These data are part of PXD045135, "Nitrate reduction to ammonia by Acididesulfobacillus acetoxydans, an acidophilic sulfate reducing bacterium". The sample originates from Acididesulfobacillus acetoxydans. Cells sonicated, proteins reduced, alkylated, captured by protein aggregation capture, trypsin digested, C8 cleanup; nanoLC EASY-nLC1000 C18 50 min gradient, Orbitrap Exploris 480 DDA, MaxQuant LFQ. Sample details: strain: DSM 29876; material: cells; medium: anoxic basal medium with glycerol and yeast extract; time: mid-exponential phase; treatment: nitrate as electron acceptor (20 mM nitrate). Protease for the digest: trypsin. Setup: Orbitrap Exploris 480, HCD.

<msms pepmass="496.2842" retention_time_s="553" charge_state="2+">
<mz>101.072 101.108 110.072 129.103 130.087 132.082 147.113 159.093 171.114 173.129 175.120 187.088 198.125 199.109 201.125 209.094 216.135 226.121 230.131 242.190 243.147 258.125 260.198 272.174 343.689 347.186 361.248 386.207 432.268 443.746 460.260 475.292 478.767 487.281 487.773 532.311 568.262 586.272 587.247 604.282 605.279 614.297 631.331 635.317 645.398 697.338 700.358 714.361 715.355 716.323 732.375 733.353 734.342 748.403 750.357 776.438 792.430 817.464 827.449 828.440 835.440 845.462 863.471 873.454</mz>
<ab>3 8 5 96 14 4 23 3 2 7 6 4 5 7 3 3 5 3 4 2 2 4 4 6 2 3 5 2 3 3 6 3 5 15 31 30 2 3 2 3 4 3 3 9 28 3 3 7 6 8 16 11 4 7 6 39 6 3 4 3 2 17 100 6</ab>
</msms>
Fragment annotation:
mz,ion
147.113,y(1) +K
260.198,y(2) +L
361.248,y(3) +T
475.292,y(4) +N
532.311,y(5) +G
645.398,y(6) +I
776.438,y(7) +M
863.471,y(8) +S
216.135,b(2) +KS
460.260,b(4) +MI
631.331,b(6) +GN
732.375,b(7) +T
845.462,b(8) +L
129.103,y(1)-H2O
130.087,y(1)-NH3
242.190,y(2)-H2O
198.125,b(2)-H2O
199.109,b(2)-NH3
614.297,b(6)-NH3
714.361,b(7)-H2O
715.355,b(7)-NH3
827.449,b(8)-H2O
828.440,b(8)-NH3
101.108,a(1)
432.268,a(4)
817.464,a(8)
487.281,precursor-H2O++
487.773,precursor-NH3++
171.114,int(IG)
386.207,int(IGNT)
Ranking:
* KSMIGNTLK: 99%
Modified residues: none
Monoisotopic mass: 990.5532 Da
Protein's organism: Acididesulfobacillus acetoxydans